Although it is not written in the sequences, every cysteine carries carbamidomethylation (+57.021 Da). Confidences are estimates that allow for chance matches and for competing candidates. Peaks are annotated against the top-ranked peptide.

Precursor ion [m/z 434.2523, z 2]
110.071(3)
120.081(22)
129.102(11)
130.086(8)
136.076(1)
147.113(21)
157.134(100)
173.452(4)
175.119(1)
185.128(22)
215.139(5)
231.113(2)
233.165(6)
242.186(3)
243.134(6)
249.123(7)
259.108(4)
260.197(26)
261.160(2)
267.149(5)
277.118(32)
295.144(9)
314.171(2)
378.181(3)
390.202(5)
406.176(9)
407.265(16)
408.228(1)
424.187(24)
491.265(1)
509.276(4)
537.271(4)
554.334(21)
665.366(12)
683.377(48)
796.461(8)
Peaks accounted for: 147.113 is y1, 260.197 is y2, 407.265 is y3, 554.334 is y4, 683.377 is y5, 796.461 is y6, 185.128 is b2, 314.171 is b3, 129.102 is y1-H2O, 130.086 is y1-NH3, 242.186 is y2-H2O, 665.366 is y5-H2O, 157.134 is a2, 215.139 is int(LE-CO), 233.165 is int(FI-CO), 243.134 is int(LE), 249.123 is int(EF-CO), 259.108 is int(EF-H2O), 261.160 is int(FI), 267.149 is int(FF-CO), 277.118 is int(EF), 295.144 is int(FF), 390.202 is int(LEF), 406.176 is int(EFF-H2O), 408.228 is int(FFI), 424.187 is int(EFF), 537.271 is int(LEFF), 120.081 is imm F
Rank 1: ALEFFIK (secure)
Mods: none | Calculated monoisotopic mass: 866.4902 Da | Precursor mass error: -0.2 ppm | Explained intensity: 96% | Cleavages seen: 6 of 6 | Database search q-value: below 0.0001 | Protein: diguanylate cyclase (SMUL_0864, A0AA86AME1) | Organism: Sulfurospirillum multivorans | Measured neutral mass: 866.490 Da

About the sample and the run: Organisms in this study: Sulfurospirillum multivorans and Sulfurospirillum cavolei NBRC 109482. Peptides were produced with trypsin as the protease. The spectra come from Orbitrap Fusion, and fragmentation was by HCD.